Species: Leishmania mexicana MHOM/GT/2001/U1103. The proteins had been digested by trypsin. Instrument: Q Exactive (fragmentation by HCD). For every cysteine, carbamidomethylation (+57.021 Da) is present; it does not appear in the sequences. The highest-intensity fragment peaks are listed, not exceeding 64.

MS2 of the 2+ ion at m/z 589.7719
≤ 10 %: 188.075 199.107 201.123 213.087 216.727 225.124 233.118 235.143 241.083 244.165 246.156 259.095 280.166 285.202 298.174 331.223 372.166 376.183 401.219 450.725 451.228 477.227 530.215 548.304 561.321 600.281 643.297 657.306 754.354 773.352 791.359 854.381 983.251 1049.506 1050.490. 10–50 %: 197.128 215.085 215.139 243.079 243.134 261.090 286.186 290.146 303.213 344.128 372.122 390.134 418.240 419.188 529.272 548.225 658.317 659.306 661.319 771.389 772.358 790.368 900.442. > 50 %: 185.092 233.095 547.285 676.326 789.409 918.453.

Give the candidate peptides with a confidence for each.
1. EMELEEDRK (0.99)

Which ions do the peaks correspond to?
303.213 is y2; 418.240 is y3; 547.285 is y4; 676.326 is y5; 789.409 is y6; 918.453 is y7; 261.090 is b2; 390.134 is b3; 285.202 is y2-H2O; 286.186 is y2-NH3; 401.219 is y3-NH3; 529.272 is y4-H2O; 658.317 is y5-H2O; 659.306 is y5-NH3; 900.442 is y7-H2O; 450.725 is y7-H2O++; 243.079 is b2-H2O; 372.122 is b3-H2O; 233.095 is a2; 215.139 is internal EL-CO; 225.124 is internal EL-H2O; 241.083 is internal EE-H2O; 243.134 is internal EL; 259.095 is internal EE

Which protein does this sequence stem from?
Cilia- and flagella-associated protein 45 (LMXM_10_1150, E9ANC5), residues 268 to 276.